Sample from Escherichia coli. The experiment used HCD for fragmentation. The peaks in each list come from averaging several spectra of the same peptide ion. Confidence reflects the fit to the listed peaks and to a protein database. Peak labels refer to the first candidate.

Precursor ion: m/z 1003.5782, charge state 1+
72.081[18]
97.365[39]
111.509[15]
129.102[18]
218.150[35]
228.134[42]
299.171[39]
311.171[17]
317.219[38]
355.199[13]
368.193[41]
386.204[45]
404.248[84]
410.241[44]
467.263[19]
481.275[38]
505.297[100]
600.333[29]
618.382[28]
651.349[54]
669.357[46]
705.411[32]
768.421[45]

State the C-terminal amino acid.
Lysine (K)

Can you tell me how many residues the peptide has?
Length: 11 residues.

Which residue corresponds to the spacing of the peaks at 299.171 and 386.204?
Difference 87.033, in line with serine (S) (residue mass 87.032).

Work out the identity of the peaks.
m/z 72.081: V immonium
m/z 129.102: y1-H2O
m/z 218.150: y2
m/z 228.134: b3
m/z 299.171: b4
m/z 317.219: y3
m/z 368.193: b5-H2O
m/z 386.204: b5
m/z 404.248: y4
m/z 481.275: b6-H2O
m/z 505.297: y5
m/z 600.333: b7
m/z 618.382: y6
m/z 669.357: b8-H2O
m/z 705.411: y7
m/z 768.421: b9-H2O

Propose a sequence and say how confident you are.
{"GAVASLTSVAK": "99%"}

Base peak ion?
The ion observed at m/z 505.297 is y5. It represents the last 5 residues (TSVAK), charge 1+.

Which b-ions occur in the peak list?
b3, b4, b5 and b7.

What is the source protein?
Formate acetyltransferase 1 (pflB, P09373), residues 644 to 654 (other genes whose proteins hold it: 1).